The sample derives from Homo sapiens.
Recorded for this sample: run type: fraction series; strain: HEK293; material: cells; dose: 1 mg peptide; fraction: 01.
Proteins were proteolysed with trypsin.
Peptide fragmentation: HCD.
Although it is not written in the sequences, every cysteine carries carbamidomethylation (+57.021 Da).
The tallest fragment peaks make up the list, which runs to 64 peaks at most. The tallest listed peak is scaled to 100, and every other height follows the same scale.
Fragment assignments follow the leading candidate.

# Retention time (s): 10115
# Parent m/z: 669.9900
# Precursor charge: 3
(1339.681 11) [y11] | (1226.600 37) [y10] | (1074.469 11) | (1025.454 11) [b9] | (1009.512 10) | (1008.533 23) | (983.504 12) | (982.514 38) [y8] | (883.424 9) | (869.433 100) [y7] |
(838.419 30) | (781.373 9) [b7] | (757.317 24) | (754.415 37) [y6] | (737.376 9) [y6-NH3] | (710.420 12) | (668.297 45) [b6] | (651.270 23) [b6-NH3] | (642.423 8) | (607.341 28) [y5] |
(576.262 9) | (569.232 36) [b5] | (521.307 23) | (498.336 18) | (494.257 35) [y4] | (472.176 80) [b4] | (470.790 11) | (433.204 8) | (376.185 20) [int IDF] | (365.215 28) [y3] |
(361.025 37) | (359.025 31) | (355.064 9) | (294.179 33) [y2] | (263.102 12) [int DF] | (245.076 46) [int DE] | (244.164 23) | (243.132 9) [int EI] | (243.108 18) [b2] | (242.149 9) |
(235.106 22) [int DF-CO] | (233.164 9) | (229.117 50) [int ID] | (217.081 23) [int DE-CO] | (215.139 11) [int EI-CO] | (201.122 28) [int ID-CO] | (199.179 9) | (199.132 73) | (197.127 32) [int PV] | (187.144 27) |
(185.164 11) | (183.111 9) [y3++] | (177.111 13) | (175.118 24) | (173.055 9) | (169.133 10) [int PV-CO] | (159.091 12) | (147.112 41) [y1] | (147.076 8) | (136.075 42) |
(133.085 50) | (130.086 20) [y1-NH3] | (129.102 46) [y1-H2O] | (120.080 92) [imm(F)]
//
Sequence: NQDNPVIDEIDFLEAFK picked at isotope +1, very likely
Chemical formula: C90H135N21O31